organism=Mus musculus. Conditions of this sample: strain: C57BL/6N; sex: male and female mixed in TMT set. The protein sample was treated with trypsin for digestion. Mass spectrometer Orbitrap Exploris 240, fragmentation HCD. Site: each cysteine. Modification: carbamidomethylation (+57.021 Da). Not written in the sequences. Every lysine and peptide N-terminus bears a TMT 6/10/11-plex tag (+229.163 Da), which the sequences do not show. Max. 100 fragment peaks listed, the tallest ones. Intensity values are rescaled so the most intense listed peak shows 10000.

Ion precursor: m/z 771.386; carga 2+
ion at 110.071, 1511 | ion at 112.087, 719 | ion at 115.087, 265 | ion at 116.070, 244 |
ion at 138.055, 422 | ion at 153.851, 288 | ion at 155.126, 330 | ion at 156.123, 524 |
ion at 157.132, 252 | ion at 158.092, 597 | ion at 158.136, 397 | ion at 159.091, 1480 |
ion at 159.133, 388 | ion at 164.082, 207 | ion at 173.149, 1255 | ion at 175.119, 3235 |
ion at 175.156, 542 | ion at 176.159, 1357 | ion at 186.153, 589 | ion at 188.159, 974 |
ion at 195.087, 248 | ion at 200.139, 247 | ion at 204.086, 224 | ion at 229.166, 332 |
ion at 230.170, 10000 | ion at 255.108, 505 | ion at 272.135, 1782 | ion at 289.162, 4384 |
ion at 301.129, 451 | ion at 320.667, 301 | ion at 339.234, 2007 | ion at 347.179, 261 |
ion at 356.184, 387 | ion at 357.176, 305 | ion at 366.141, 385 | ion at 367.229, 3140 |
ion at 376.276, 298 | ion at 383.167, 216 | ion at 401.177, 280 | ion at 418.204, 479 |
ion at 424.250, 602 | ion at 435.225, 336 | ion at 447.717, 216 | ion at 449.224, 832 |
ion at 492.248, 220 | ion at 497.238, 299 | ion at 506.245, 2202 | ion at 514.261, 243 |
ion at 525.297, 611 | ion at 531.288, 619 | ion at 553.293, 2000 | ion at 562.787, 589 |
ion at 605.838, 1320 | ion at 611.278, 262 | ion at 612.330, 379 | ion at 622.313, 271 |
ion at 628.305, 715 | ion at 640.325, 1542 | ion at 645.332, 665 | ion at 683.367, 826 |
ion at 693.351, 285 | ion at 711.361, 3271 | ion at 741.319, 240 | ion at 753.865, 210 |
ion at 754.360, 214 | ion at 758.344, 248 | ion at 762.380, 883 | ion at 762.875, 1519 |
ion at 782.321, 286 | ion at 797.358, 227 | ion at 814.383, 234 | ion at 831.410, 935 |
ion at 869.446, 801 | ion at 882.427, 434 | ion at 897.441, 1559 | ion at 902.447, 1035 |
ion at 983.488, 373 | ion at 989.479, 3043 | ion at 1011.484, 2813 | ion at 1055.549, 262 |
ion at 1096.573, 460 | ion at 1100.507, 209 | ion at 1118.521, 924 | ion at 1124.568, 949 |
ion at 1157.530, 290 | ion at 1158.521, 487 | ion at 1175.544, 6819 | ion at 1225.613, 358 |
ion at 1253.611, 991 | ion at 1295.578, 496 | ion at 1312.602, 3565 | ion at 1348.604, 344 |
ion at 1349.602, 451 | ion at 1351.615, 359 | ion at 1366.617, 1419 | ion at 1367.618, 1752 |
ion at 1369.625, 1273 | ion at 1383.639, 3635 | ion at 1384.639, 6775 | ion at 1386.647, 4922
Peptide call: HGESAWNLENR, probability 99%
Mods: only the fixed ones | Chemical formula: C63[13C]4H101N20[15N]O21 | Monoisotopic mass: 1540.7585 Da | Explained intensity: 64% | Species: Mus musculus | Residues the ladder does not order: none
Fragment annotation:
imm H 110.07
imm R-NH3 112.09
y(1)-NH3 158.09
imm W 159.09
y(1) 175.12
cleaved tag 230.17
y(2)-NH3 272.14
y(2) 289.16
internal-WN 301.13
a(1) 339.23
b(5)-H2O^2 347.18
b(5)^2 356.18
internal-NLE 357.18
b(1) 367.23
y(3)-NH3 401.18
y(3) 418.20
b(2) 424.25
b(6)^2 449.22
b(7)-H2O^2 497.24
b(7)^2 506.25
y(4)-NH3 514.26
a(3) 525.30
y(4) 531.29
b(3) 553.29
b(8)^2 562.79
a(4) 612.33
b(4)-H2O 622.31
y(5)-NH3 628.31
b(4) 640.33
y(5) 645.33
a(5) 683.37
b(5)-H2O 693.35
b(5) 711.36
prec-H2O^2 762.38
prec-NH3^2 762.88
y(6)-NH3 814.38
y(6) 831.41
a(6) 869.45
b(6) 897.44
y(7) 902.45
a(7) 983.49
y(8) 989.48
b(7) 1011.48
a(8) 1096.57
y(9)-H2O 1100.51
y(9) 1118.52
b(8) 1124.57
y(10)-H2O 1157.53
y(10)-NH3 1158.52
y(10) 1175.54
a(9) 1225.61
b(9) 1253.61